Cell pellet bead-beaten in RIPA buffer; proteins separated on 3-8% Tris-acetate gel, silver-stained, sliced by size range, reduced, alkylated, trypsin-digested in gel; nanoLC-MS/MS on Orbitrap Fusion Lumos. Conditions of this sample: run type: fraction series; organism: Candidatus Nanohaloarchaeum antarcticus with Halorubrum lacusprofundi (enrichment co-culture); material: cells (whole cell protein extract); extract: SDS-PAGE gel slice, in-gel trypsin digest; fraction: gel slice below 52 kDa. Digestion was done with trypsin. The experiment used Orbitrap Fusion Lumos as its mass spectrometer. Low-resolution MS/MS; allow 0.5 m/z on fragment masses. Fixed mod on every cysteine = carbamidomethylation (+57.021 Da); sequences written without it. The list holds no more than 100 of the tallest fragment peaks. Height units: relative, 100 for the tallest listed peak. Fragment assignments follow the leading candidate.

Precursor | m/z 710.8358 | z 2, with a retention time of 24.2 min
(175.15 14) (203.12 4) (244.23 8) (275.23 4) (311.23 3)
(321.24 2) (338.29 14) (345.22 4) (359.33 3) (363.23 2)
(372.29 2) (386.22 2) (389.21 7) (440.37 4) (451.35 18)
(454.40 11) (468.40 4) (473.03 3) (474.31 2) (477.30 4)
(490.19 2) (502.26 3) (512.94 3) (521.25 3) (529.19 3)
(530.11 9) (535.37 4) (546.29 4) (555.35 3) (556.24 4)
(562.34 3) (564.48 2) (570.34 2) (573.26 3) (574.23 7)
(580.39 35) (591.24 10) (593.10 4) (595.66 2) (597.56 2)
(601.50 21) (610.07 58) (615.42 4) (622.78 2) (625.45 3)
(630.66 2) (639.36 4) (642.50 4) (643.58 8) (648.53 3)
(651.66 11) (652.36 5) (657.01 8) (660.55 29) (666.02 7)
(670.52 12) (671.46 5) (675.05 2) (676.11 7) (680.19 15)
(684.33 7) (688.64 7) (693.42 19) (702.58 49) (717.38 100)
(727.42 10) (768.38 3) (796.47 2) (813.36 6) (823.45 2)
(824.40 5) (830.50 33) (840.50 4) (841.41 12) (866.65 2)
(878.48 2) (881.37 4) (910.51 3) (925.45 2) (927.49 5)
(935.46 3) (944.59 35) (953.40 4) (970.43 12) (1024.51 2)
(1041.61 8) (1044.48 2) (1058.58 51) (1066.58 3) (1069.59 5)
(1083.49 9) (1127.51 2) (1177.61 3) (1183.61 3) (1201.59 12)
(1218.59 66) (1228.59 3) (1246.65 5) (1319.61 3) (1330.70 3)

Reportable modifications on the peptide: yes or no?
No reportable modification.

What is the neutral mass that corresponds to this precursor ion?
(m/z − 1.00728) × 2 = 1419.657 Da.

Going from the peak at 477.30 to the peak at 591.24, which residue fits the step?
The interval measures 113.94 and matches asparagine (N), residue mass 114.04.

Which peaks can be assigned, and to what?
y2 at 338.29 | y3 at 451.35 | y4 at 580.39 | y5 at 717.38 | y6 at 830.50 | y7 at 944.59 | y8 at 1058.58 | y8^2+ at 530.11 | y9 at 1218.59 | y9^2+ at 610.07 | y10 at 1319.61 | y10^2+ at 660.55 | b2 at 203.12 | b3 at 363.23 | b4 at 477.30 | b5 at 591.24 | b7 at 841.41 | b8 at 970.43 | b9 at 1083.49 | b10 at 1246.65 | y2-17 at 321.24 | y4-18 at 562.34 | y7-17 at 927.49 | y8-17 at 1041.61 | y9-17 at 1201.59 | b3-18 at 345.22 | b5-18 at 573.26 | b5-17 at 574.23 | b7-18 at 823.45 | b7-17 at 824.40 | b8-17 at 953.40 | b9-17 at 1066.58 | b10-18 at 1228.59 | y1 or a2 at 175.15

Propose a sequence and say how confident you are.
#1 TTCNNIHEIYR (firm, 99%)

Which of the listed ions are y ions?
y2, y3, y4, y5, y6, y7, y8, y9 and y10.

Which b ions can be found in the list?
b2, b3, b4, b5, b7, b8, b9 and b10.

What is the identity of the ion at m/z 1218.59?
The ion at m/z 1218.59 is y9, corresponding to the last 9 residues (CNNIHEIYR), charge 1+.

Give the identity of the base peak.
m/z 717.38: y5, the last 5 residues (HEIYR), charge 1+.